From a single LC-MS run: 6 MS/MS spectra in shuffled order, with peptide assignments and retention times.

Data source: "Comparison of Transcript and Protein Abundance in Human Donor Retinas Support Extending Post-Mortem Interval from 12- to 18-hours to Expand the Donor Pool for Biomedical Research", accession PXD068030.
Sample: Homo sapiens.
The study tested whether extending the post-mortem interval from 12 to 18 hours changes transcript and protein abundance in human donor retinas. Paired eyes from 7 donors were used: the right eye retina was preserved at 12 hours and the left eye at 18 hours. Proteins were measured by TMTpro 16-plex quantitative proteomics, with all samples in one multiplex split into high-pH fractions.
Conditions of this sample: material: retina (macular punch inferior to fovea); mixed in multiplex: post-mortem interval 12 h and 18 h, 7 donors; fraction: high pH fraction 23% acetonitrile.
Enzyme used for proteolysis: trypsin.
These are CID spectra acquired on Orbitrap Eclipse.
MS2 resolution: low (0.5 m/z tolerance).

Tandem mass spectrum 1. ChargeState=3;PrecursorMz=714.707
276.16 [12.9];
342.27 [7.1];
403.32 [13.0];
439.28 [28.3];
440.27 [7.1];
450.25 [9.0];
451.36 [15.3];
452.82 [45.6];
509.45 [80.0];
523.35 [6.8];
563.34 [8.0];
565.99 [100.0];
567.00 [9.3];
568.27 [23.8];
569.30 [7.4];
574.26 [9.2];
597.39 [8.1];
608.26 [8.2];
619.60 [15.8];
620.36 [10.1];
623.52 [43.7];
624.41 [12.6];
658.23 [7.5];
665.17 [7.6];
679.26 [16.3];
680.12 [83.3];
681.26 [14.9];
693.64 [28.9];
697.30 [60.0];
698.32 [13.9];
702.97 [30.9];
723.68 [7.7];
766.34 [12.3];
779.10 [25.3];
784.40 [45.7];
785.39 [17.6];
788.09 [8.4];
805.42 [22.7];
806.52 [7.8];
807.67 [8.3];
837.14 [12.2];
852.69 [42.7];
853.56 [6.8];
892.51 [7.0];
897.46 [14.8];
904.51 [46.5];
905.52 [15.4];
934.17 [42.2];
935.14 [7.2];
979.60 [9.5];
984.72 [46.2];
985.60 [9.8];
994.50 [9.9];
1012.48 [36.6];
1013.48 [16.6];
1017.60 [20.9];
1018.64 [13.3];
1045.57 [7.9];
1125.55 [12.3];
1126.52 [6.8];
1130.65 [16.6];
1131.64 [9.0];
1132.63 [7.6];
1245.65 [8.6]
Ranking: {"[+304.2071]-EQGWVLIDLSEEYTR": "very strong, 99%"}
Annotation:
565.99,b_7++
680.12,b_9++
509.45,b_6++
697.30,y_5
904.51,b_5
984.72,b_14++
784.40,y_6
452.82,b_5++
623.52,b_8++
852.69,b_12++
934.17,b_13++
1012.48,y_8
439.28,y_3
779.10,b_11-H2O++
568.27,y_4
805.42,b_4
1017.60,b_6
785.39,y_6 M+1
1130.65,b_7
1013.48,y_8 M+1
905.52,b_5 M+1
897.46,y_7
698.32,y_5 M+1
1018.64,b_6 M+1
276.16,y_2
1125.55,y_9
766.34,y_6-H2O
994.50,y_8-H2O
1131.64,b_7 M+1
1245.65,b_8
788.09,b_11++
563.34,y_9++
806.52,b_4 M+1
723.68,b_10++
569.30,y_4 M+1
1126.52,y_9 M+1
RT: 91.8 min

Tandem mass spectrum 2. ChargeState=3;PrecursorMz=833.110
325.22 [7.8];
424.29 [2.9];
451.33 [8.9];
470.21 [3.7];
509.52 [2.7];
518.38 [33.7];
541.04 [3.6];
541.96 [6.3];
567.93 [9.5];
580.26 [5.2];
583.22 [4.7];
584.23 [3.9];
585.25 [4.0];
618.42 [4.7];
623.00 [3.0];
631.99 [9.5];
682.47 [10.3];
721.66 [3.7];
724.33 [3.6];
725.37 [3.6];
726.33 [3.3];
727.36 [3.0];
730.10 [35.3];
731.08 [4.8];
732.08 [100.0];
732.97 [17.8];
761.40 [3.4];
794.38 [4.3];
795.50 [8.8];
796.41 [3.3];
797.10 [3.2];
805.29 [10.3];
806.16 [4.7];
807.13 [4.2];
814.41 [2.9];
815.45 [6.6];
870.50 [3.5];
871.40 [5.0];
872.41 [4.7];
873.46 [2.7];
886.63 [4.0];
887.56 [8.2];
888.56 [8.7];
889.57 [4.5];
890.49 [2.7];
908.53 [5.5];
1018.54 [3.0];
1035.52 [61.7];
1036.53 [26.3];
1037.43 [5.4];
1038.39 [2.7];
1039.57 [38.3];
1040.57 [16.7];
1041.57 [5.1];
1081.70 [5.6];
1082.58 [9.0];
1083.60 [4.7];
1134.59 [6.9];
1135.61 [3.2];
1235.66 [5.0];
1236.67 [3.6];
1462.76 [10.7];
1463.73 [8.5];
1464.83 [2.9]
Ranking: {"[+304.2071]-VEVEFMPVQVPNDEEK[+304.2071]": "very strong, 99%"}
Annotation:
732.08,b_10++
1035.52,y_6
1039.57,b_6
730.10,y_10++
518.38,y_6++
1036.53,y_6 M+1
1040.57,b_6 M+1
1462.76,b_10
682.47,b_9++
567.93,y_7++
631.99,y_8++
451.33,y_1
795.50,y_11++
1463.73,b_10 M+1
1134.59,y_7
908.53,b_5
580.26,y_2
1235.66,b_8
618.42,b_8++
1236.67,b_8 M+1
761.40,b_4
1135.61,y_7 M+1
1018.54,y_6-NH3
RT: 78.2 min

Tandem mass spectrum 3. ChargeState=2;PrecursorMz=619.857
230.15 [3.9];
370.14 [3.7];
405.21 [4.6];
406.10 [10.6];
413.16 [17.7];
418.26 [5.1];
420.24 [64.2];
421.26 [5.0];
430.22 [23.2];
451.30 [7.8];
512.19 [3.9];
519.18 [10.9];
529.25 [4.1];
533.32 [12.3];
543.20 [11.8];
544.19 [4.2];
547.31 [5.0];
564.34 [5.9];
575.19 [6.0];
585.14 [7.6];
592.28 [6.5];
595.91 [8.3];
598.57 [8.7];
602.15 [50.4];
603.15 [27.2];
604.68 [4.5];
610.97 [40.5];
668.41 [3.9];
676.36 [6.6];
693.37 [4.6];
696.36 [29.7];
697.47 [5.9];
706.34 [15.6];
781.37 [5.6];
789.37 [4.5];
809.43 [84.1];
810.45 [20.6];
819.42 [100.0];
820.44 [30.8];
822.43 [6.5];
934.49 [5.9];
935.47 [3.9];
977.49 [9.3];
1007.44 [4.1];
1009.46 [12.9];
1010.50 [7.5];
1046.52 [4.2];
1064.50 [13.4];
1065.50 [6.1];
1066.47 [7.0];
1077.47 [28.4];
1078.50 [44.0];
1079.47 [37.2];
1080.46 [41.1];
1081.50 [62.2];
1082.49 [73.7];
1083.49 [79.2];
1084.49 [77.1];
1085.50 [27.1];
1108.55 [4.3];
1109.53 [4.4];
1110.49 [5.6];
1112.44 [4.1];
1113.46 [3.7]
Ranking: {"[+304.2071]-DLYLPASR": "very strong, 99%"}
Annotation:
819.42,y_7
809.43,b_4
420.24,b_1
610.97,parent-H2O++
820.44,y_7 M+1
696.36,b_3
430.22,y_4
810.45,b_4 M+1
413.16,y_4-NH3
706.34,y_6
1064.50,b_7
533.32,b_2
543.20,y_5
977.49,b_6
1065.50,b_7 M+1
697.47,b_3 M+1
421.26,b_1 M+1
1046.52,b_7-H2O
544.19,y_5 M+1
668.41,a_3
RT: 49.9 min

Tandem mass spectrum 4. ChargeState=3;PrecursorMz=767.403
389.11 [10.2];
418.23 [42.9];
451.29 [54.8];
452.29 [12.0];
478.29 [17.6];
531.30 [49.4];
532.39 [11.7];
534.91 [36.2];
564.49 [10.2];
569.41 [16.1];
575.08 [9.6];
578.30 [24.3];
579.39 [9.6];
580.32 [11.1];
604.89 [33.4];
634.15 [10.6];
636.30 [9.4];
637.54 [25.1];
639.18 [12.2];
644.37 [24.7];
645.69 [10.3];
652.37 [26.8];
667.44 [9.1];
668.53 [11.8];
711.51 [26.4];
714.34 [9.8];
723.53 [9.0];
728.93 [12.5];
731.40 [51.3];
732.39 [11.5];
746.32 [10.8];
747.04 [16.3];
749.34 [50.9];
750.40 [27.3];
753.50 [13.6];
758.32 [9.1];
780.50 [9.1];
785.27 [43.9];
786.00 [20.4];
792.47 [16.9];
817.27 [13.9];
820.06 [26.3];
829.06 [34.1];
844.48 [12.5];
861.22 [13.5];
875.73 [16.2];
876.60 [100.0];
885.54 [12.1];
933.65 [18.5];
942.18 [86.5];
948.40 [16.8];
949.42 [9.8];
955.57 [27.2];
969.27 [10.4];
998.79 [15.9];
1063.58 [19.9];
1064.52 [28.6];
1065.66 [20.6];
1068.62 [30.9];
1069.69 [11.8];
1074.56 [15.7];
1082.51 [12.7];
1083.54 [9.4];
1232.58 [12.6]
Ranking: {"[+304.2071]-DTLSAYISADDISILNER": "very strong, 99%"}
Annotation:
876.60,b_14-H2O++
942.18,b_15++
731.40,y_6
531.30,y_4
785.27,b_12++
418.23,y_3
534.91,b_7++
829.06,b_13++
604.89,b_9-H2O++
1068.62,b_7
955.57,b_6
820.06,b_13-H2O++
644.37,y_5
1063.58,b_17++
792.47,b_5
1074.56,y_9
1232.58,y_11
844.48,y_7
728.93,b_11++
885.54,b_14++
1069.69,b_7 M+1
532.39,y_4 M+1
732.39,y_6 M+1
RT: 87.2 min

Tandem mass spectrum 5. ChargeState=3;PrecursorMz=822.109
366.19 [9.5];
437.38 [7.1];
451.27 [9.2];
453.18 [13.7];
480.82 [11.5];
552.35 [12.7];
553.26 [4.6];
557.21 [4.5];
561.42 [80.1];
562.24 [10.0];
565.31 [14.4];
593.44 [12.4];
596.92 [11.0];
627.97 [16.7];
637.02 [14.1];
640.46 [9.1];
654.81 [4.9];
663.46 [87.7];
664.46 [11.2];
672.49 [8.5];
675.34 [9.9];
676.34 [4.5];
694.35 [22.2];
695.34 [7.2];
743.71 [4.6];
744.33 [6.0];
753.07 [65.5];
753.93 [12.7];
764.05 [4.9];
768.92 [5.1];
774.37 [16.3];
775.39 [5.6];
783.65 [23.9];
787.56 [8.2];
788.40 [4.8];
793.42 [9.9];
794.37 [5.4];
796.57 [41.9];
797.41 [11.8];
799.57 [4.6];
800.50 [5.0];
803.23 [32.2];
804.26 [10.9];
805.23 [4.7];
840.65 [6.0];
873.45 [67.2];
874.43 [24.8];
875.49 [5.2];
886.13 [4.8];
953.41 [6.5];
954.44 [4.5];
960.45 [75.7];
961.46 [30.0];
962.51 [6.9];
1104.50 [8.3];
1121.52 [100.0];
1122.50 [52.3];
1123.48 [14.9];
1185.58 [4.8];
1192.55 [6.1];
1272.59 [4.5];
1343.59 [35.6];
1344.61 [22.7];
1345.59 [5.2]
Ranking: {"[+304.2071]-NAGQVVSPQSAPAC[+57.0215]VENK[+304.2071]": "very strong, 99%"}
Annotation:
1121.52,y_7
663.46,b_11-H2O++
561.42,y_7++
960.45,b_7
873.45,b_6
753.07,y_11++
1122.50,y_7 M+1
796.57,y_12++
1343.59,b_11
961.46,b_7 M+1
874.43,b_6 M+1
1344.61,b_11 M+1
694.35,y_3
627.97,b_10-H2O++
774.37,b_5
565.31,y_2
637.02,b_10++
593.44,b_9++
480.82,b_7++
596.92,y_8++
793.42,y_4
675.34,b_4
451.27,y_1
640.46,y_9++
672.49,b_11++
1104.50,y_7-NH3
787.56,y_12-H2O++
953.41,y_5
1192.55,y_8
794.37,y_4 M+1
1185.58,b_9
886.13,b_15++
954.44,y_5 M+1
1272.59,b_10
RT: 46.2 min

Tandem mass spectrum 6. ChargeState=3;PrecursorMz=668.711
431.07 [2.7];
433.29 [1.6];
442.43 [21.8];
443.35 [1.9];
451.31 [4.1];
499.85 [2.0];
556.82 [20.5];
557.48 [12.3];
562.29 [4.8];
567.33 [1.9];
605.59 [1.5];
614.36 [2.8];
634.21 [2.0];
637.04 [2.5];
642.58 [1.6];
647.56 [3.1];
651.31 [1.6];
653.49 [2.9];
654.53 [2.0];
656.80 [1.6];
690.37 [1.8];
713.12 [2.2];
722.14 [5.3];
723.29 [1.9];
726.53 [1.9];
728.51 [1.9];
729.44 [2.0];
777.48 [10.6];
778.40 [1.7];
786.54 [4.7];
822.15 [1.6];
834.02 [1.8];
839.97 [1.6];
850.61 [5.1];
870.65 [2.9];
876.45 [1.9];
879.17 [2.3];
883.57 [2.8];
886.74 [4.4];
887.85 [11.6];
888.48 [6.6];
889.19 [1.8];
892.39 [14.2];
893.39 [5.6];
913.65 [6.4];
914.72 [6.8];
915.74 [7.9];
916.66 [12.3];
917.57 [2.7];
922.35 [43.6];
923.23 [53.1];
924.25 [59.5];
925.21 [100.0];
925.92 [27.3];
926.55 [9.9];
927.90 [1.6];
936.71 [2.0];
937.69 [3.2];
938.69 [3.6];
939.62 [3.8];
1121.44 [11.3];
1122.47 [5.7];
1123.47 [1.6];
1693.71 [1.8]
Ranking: {"[+304.2071]-GAEQSDNDK[+304.2071]K[+304.2071]": "very strong, 99%"}
Annotation:
442.43,y_2++
556.82,y_4++
892.39,b_6
1121.44,b_8
777.48,b_9++ or b_5
1122.47,b_8 M+1
893.39,b_6 M+1
722.14,y_7++
562.29,b_3
786.54,y_8++
451.31,y_1
614.36,y_5++
883.57,y_2
713.12,y_7-H2O++
499.85,y_3++
RT: 24.3 min